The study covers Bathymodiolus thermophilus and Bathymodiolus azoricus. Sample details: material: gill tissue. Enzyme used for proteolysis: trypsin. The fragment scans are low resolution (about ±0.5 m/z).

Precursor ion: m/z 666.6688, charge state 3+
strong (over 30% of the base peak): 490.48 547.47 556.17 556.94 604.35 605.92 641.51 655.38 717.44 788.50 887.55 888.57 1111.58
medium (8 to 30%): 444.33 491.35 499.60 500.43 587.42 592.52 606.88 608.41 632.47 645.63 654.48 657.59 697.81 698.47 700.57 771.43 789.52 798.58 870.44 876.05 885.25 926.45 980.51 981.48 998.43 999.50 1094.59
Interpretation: TQQDYFNTIVALNSQQK (99%)
Calculated mass: 1996.9854 Da; Backbone bonds with an ion: 10 of 16; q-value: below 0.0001; Observed mass: 1996.985 Da; Stretches of unproven order: T1-Q2, Q3-F6, N7-T8
Fragment matches:
444.33  y8++
490.48  y4
491.35  y4 isotope
547.47  b9-H2O++
556.17  b9++
604.35  y5
605.92  b10++
608.41  y11++
632.47  b11-H2O++
641.51  b11++
697.81  b12++
717.44  y6
771.43  y7-NH3
788.50  y7
789.52  y7 isotope
798.58  b14++
876.05  y15-H2O++
885.25  y15++
887.55  y8
888.57  y8 isotope
926.45  b16++
980.51  b8-H2O
981.48  b8-NH3
998.43  b8
999.50  b8 isotope
1111.58  b9